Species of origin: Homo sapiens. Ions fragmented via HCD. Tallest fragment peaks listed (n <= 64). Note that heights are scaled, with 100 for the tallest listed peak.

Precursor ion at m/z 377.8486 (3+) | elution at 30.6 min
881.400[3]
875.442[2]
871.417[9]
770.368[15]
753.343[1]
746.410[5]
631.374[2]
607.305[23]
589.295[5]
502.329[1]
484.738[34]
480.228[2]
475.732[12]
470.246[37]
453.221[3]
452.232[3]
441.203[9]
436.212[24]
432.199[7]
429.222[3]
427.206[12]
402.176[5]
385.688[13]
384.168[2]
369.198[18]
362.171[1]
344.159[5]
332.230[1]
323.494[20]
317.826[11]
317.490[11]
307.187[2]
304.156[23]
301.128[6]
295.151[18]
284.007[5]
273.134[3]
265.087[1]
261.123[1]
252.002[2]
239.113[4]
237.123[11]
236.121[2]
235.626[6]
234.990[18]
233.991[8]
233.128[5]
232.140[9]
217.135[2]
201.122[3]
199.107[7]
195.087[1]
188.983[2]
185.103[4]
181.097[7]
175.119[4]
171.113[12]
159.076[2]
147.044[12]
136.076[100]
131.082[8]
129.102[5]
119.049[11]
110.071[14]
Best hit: YPTYHTHGR (confidence 99%)
Modifications: none | Elemental formula: C51H70N16O14 | Calculated mass: 1130.5257 Da | Matched intensity: 76% | Backbone bonds with an ion: 8 of 8 | Species: Homo sapiens | Residues the ladder does not order: none
Annotation: 136.076: Y immonium; 470.246: y4+; 484.738: y8++; 436.212: y7++; 304.156: y5++; 607.305: y5+; 323.494: y8+++; 295.151: y5-H2O++; 369.198: y3+; 770.368: y6+; 110.071: H immonium; 385.688: y6++; 427.206: y7-H2O++; 475.732: y8-H2O++; 171.113: internal-PT-CO; 232.140: y2+; 871.417: y7+; 181.097: internal-PT-H2O; 199.107: internal-PT; 301.128: internal-YH; 235.626: y4++; 589.295: y5-H2O+; 233.128: a2+; 402.176: internal-TYH; 344.159: b3-H2O+; 239.113: internal-HT; 175.119: y1+; 185.103: y3++; 273.134: internal-YH-CO; 452.232: y4-H2O+; 453.221: y4-NH3+; 384.168: internal-TYH-H2O; 195.087: internal-HG; 362.171: b3+; 753.343: y6-NH3+; 261.123: b2+